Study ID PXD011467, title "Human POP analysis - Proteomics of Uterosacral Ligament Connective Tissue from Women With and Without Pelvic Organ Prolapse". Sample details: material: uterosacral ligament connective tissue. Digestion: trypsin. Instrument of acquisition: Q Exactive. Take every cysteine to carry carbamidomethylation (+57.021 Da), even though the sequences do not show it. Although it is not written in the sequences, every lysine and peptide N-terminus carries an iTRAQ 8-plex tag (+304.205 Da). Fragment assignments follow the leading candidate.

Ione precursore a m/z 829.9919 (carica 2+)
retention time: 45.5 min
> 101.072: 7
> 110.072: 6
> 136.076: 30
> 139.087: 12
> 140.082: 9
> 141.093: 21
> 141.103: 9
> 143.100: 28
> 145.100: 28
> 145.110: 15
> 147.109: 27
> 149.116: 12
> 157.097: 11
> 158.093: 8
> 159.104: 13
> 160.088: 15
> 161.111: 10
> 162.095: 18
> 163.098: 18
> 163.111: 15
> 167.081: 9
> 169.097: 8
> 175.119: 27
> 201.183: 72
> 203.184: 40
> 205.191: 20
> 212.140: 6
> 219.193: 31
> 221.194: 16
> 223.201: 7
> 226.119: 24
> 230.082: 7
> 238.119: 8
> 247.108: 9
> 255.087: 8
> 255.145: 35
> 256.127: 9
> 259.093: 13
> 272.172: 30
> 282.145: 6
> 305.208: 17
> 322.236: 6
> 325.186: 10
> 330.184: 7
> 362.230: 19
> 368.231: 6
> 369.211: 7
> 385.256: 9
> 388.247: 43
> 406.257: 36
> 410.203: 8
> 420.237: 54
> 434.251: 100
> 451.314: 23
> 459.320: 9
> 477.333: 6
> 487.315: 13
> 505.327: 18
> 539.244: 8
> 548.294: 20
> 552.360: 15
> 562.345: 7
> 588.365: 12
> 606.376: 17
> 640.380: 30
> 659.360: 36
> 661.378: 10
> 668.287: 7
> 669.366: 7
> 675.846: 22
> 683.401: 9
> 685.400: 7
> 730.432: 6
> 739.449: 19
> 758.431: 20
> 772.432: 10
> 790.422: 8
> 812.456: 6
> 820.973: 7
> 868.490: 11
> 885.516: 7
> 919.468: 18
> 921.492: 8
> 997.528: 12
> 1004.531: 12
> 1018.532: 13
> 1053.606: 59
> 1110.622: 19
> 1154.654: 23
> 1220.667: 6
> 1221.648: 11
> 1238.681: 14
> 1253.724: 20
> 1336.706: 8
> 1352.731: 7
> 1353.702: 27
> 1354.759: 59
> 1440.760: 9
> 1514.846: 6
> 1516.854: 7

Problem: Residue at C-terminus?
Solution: That is arginine (R).

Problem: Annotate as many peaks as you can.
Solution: 175.119 -> y1, 272.172 -> y2, 385.256 -> y3, 685.400 -> y6, 772.432 -> y7, 885.516 -> y8, 1053.606 -> y10, 1154.654 -> y11, 1253.724 -> y12, 406.257 -> b1, 505.327 -> b2, 606.376 -> b3, 158.093 -> y1-NH3, 255.145 -> y2-NH3, 368.231 -> y3-NH3, 868.490 -> y8-NH3, 487.315 -> b2-H2O, 588.365 -> b3-H2O, 477.333 -> a2, 369.211 -> int(VTPA)

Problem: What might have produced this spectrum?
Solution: TVTPALSSNVLPR [confident]